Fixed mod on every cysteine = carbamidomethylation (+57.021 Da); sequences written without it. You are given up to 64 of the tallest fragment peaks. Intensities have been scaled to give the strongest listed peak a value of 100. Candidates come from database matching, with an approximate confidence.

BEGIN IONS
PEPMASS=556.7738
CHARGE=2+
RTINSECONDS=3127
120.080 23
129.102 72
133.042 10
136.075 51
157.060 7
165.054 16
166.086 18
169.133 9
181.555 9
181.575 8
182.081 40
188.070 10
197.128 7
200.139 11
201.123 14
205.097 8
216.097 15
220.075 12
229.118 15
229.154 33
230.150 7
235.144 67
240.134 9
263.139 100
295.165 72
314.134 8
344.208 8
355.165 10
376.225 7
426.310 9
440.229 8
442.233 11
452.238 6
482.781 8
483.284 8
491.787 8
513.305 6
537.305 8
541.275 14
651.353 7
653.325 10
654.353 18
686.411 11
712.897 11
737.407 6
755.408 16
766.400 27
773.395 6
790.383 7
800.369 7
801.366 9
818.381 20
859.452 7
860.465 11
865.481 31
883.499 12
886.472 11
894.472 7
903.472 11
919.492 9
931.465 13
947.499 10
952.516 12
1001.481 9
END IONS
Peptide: CSVIRDSLY (prob. 99%)
PTMs: only the fixed ones | Precursor error: -0.1 ppm | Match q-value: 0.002 | Taxon: Homo sapiens | Cleavage: one end was not made by the enzyme
Fragment matches:
133.042	a1
136.075	immonium Y
182.081	y1
220.075	a2
295.165	y2
653.325	y5
790.383	a7
800.369	b7-H2O
818.381	b7
865.481	y7
903.472	a8
931.465	b8
952.516	y8

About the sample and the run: Species: Homo sapiens. Digested with chymotrypsin. Instrument: Orbitrap Eclipse, HCD.